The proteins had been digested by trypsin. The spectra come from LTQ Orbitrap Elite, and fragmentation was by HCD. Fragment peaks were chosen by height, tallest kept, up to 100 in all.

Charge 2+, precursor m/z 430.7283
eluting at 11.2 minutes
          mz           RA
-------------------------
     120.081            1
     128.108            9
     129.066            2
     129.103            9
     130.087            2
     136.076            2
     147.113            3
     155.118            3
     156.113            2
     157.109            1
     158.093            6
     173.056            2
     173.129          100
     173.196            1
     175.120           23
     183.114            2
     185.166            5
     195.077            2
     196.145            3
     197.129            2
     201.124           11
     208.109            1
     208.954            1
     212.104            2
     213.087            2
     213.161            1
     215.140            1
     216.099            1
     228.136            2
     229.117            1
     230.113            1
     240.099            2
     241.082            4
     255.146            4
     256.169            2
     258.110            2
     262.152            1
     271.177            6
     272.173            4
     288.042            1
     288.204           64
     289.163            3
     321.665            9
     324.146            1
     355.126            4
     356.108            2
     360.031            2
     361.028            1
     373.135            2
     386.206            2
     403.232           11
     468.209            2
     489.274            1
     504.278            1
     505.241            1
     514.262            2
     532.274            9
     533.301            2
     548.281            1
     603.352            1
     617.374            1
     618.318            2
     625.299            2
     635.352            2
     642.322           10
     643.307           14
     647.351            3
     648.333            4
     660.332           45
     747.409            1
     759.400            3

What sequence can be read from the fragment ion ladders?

Taking the precursor at m/z 430.7283 with its charge of 2+, we get a neutral mass of 859.442 Da.

y series | from C-terminus | start H2O + H+ (19.018):
y1 175.120: +156.102 = R
y2 288.204: +113.084 = L/I
y3 403.232: +115.028 = D
y4 532.274: +129.042 = E
y5 660.332: +128.058 = Q
y6 759.400: +99.068 = V
Step from the last y ion to MH+: 101.05 = T

The match is TVQEDLR (calculated mass 859.440 Da). The mass differences alone cannot distinguish L from I.

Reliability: 99%
Matched peaks: 175.120 y1 | 288.204 y2 | 403.232 y3 | 532.274 y4 | 660.332 y5 | 759.400 y6 | 201.124 b2 | 157.109 y1-H2O | 158.093 y1-NH3 | 271.177 y2-NH3 | 386.206 y3-NH3 | 514.262 y4-H2O | 642.322 y5-H2O | 643.307 y5-NH3 | 321.665 y5-H2O 2+ | 183.114 b2-H2O | 173.129 a2 | 228.136 int. VQ | 229.117 int. DL | 230.113 int. QE-CO | 240.099 int. QE-H2O | 258.110 int. QE | 355.126 int. QED-H2O | 373.135 int. QED